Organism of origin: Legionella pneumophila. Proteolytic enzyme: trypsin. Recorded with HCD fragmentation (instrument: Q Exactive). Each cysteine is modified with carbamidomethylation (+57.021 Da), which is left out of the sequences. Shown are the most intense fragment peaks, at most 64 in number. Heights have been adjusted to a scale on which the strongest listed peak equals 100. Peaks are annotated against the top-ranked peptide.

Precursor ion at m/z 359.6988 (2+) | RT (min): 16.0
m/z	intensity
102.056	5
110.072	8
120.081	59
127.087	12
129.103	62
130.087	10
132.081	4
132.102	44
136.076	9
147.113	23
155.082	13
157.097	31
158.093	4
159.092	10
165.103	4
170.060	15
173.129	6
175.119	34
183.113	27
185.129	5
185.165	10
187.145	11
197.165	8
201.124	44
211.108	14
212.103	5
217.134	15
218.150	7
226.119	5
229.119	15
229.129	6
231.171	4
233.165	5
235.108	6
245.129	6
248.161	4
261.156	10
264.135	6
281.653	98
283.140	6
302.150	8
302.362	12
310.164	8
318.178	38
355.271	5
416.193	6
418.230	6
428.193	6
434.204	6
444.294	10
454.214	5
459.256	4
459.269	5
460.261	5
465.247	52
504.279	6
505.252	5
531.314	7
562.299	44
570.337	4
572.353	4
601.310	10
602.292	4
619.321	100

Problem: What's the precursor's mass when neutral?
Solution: (m/z − 1.00728) × 2 = 717.383 Da.

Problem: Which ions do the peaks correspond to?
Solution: 147.113 [y1]; 261.156 [y2]; 318.178 [y3]; 465.247 [y4]; 562.299 [y5]; 281.653 [y5^2]; 619.321 [y6]; 310.164 [y6^2]; 157.097 [b2]; 130.087 [y1-17]; 602.292 [y6-17]; 129.103 [a2]; 127.087 [int(GP-28)]; 155.082 [int(GP)]; 217.134 [int(PF-28)]; 245.129 [int(PF)]; 302.150 [int(GPF)]; 416.193 [int(PFGN)]; 120.081 [immonium F]

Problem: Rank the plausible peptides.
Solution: VGPFGNK
Conf.: 99%
Other contenders: none

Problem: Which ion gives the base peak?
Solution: Identity of m/z 619.321: y6 - the last 6 residues (GPFGNK), charge 1+.